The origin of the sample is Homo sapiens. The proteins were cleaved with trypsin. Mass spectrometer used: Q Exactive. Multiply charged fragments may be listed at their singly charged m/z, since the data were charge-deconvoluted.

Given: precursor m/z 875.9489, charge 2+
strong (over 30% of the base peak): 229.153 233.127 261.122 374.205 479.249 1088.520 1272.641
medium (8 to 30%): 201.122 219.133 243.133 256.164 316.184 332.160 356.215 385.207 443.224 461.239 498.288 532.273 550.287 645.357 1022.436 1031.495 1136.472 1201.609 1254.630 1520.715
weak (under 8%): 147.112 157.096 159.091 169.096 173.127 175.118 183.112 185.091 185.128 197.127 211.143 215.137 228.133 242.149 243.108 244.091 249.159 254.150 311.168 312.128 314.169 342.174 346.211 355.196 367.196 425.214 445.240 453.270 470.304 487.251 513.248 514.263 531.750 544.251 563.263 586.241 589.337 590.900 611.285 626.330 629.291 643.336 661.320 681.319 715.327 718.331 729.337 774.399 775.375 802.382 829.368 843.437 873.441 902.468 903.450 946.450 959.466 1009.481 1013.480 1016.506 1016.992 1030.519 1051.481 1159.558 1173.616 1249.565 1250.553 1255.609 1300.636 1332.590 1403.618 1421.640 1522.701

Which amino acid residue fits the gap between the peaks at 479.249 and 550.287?
Difference 71.038, in line with alanine (A) (residue mass 71.037).

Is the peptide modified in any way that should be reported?
None.

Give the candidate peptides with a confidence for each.
#1 AALELFEQEGLAPYLS (confidence 0.99)

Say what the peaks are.
201.122 [y2-H2O]; 219.133 [y2]; 242.149 [int. GLA]; 256.164 [b3]; 314.169 [int. ALE]; 332.160 [int. APY]; 356.215 [int. LEL]; 367.196 [b4-H2O]; 374.205 [int. PYL]; 385.207 [b4]; 445.240 [int. LAPY]; 461.239 [y4-H2O]; 479.249 [y4]; 498.288 [b5]; 532.273 [y5-H2O]; 550.287 [y5]; 645.357 [b6]; 774.399 [b7]; 1013.480 [b9-H2O]; 1031.495 [b9]; 1088.520 [b10]; 1173.616 [a11]; 1201.609 [b11]; 1254.630 [b12-H2O]; 1255.609 [b12-NH3]; 1272.641 [b12]

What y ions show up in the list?
y2, y4 and y5.

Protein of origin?
Bifunctional ligase/repressor BirA (birA, P06709, Escherichia coli), residues 248 to 263.

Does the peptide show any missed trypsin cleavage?
No.

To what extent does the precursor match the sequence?
We calculate m/z 875.9485, so the error is +0.4 ppm.